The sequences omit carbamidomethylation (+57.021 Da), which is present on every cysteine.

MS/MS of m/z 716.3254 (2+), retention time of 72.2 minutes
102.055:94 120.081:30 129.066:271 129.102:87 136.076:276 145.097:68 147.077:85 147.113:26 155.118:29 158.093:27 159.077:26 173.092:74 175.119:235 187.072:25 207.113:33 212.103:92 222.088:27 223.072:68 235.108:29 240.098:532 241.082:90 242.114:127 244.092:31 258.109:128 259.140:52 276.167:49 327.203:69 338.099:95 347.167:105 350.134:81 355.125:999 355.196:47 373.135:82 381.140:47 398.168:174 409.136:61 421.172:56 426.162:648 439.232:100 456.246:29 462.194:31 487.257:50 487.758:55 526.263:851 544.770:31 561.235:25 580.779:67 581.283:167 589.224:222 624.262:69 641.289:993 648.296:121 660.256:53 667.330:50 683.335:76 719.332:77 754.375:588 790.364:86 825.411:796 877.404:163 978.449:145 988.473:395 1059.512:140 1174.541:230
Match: EQDAYAIN(+0.98)SYTR
Probability: 99%
Not ruled out: none
Mods: deamidation on N8; Molecular formula: C61H90N16O24; Calculated mass: 1430.6314 Da; Error: +3.4 ppm; Intensity explained: 74%; Cleavages seen: 10 of 11; Source protein: Acetyl-CoA acetyltransferase, mitochondrial (ACAT1, P24752); Protein positions: 210-221; Species: Homo sapiens; Observed mass: 1430.636 Da; Order not fixed by the main ion series: E1-Q2
Fragment annotation:
m/z 102.055: a1
m/z 136.076: imm Y
m/z 158.093: y1-NH3
m/z 159.077: internal DA-CO
m/z 175.119: y1
m/z 187.072: internal DA
m/z 207.113: internal AY-CO
m/z 235.108: internal AY
m/z 240.098: b2-H2O
m/z 241.082: b2-NH3
m/z 244.092: internal QD
m/z 258.109: b2
m/z 259.140: y2-NH3
m/z 276.167: y2
m/z 350.134: internal DAY
m/z 355.125: b3-H2O
m/z 373.135: b3
m/z 421.172: internal DAYA
m/z 426.162: b4-H2O
m/z 439.232: y3
m/z 526.263: y4
m/z 589.224: b5-H2O
m/z 624.262: y5-NH3
m/z 641.289: y5
m/z 754.375: y6
m/z 825.411: y7
m/z 988.473: y8
m/z 1059.512: y9
m/z 1174.541: y10

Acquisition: Sampled organism(s): Homo sapiens. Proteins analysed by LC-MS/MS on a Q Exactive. Conditions of this sample: method: Q Exactive, LC-MS/MS. Fragmentation type: HCD.